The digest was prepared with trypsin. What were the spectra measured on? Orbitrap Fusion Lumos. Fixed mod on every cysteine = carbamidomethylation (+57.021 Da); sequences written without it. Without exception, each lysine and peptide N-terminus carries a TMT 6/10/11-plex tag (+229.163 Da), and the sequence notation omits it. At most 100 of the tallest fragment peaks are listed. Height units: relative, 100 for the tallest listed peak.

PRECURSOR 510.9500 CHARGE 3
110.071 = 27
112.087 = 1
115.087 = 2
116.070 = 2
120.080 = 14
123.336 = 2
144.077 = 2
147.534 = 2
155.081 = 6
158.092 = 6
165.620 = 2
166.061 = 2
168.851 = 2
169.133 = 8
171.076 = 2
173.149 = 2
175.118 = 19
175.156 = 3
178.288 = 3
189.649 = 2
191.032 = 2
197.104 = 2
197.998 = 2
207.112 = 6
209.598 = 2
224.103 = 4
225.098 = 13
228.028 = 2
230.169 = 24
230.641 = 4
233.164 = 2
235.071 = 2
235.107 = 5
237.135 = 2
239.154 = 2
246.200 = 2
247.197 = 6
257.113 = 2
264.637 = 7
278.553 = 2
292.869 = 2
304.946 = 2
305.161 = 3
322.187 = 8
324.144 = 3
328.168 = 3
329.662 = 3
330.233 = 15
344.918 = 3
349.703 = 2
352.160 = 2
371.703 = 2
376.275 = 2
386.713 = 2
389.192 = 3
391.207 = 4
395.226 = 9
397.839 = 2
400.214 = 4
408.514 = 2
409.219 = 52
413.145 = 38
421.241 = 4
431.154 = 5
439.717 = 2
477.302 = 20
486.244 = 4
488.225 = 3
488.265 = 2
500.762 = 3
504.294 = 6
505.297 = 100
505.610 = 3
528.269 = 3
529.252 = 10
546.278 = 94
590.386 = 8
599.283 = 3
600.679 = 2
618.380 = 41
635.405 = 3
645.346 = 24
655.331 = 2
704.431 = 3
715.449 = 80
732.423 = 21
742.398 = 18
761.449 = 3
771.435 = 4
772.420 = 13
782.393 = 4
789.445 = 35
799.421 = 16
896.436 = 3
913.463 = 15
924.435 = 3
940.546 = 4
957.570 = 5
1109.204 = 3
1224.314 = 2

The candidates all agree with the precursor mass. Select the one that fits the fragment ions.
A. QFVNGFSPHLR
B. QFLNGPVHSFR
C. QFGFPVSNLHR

QFLNGPVHSFR, labeled B.

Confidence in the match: 99%
Peak annotations:
175.118  y1
322.187  y2
409.219  y3
546.278  y4
645.346  y5
742.398  y6
371.703  y6++
799.421  y7
400.214  y7++
913.463  y8
505.297  b2
618.380  b3
732.423  b4
789.445  b5
158.092  y1-NH3
305.161  y2-NH3
391.207  y3-H2O
528.269  y4-H2O
529.252  y4-NH3
264.637  y4-H2O++
782.393  y7-NH3
896.436  y8-NH3
488.265  b2-NH3
771.435  b5-H2O
772.420  b5-NH3
330.233  a1
477.302  a2
590.386  a3
704.431  a4
761.449  a5
155.081  internal-GP
197.104  internal-HS-CO
207.112  internal-SF-CO
225.098  internal-HS
235.107  internal-SF
237.135  internal-VH
110.071  imm H
112.087  imm R-NH3
120.080  imm F
230.169  intact tag